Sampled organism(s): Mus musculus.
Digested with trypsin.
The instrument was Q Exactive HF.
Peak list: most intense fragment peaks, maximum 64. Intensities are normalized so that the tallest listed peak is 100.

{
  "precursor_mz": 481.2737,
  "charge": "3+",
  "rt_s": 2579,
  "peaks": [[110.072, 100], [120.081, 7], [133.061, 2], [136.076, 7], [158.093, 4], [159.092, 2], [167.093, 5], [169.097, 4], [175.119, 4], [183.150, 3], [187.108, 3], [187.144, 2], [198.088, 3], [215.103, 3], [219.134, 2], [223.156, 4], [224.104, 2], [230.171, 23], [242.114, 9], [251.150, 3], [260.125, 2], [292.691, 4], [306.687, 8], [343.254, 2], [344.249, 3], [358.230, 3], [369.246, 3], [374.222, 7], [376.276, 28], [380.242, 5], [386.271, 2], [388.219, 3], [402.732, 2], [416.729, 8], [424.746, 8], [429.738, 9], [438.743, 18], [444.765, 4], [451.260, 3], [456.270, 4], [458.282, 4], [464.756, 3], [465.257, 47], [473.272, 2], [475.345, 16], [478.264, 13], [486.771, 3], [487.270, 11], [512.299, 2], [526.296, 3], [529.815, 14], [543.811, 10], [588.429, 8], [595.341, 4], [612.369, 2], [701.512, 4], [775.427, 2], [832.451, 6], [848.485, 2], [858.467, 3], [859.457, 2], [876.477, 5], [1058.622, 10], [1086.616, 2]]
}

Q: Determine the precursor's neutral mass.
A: It is 1440.799 Da, since (m/z − 1.00728) × 3 gives that value.

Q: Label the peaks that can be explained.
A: {"imm H": 110.072, "imm Y": 136.076, "y2": 219.134, "internal IH-CO": 223.156, "intact tag": 230.171, "internal IH": 251.150, "b3++": 306.687, "b1": 386.271, "b4++": 388.219, "b5-H2O++": 429.738, "b5++": 438.743, "b6-H2O++": 478.264, "b6++": 487.270, "b7++": 543.811, "b3-NH3": 595.341, "b3": 612.369, "b4": 775.427, "a5": 848.485, "b5-H2O": 858.467, "b5-NH3": 859.457, "b5": 876.477, "a7": 1058.622, "b7": 1086.616}

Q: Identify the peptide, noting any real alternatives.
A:
* (+229.16)-RPEYTPIHLS (prob. 99%)